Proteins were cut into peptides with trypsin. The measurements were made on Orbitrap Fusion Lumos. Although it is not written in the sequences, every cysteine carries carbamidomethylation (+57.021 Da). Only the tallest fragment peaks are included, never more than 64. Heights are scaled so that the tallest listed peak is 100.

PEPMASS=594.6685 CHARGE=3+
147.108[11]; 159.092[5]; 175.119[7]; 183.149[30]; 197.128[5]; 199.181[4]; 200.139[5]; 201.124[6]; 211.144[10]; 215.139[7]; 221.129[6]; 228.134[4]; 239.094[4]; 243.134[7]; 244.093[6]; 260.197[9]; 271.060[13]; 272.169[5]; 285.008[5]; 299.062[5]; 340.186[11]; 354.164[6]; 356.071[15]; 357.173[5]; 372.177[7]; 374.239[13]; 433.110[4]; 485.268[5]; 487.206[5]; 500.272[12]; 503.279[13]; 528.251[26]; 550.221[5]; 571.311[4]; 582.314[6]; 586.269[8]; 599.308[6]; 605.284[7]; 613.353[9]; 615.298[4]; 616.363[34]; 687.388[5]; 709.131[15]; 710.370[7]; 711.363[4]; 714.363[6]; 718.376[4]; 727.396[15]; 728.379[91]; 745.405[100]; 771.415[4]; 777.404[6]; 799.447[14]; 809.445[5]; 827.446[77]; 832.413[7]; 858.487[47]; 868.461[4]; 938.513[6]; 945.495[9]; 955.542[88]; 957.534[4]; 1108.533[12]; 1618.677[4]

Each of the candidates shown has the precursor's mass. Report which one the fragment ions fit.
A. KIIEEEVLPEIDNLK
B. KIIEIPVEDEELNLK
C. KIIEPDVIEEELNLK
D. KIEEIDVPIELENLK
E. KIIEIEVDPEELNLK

Chosen: D (KIEEIDVPIELENLK).

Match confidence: 0.99
Matched peaks: 260.197 -> y2, 374.239 -> y3, 503.279 -> y4, 616.363 -> y5, 745.405 -> y6, 858.487 -> y7, 955.542 -> y8, 500.272 -> b4, 613.353 -> b5, 728.379 -> b6, 827.446 -> b7, 485.268 -> y4-H2O, 727.396 -> y6-H2O, 938.513 -> y8-NH3, 710.370 -> b6-H2O, 711.363 -> b6-NH3, 809.445 -> b7-H2O, 799.447 -> a7, 183.149 -> internal PI-CO, 197.128 -> internal VP, 200.139 -> internal NL-CO, 211.144 -> internal PI, 215.139 -> internal IE-CO, 228.134 -> internal NL, 243.134 -> internal IE, 244.093 -> internal EN, 340.186 -> internal PIE, 354.164 -> internal IEE-H2O, 357.173 -> internal LEN, 372.177 -> internal IEE, 582.314 -> internal PIELE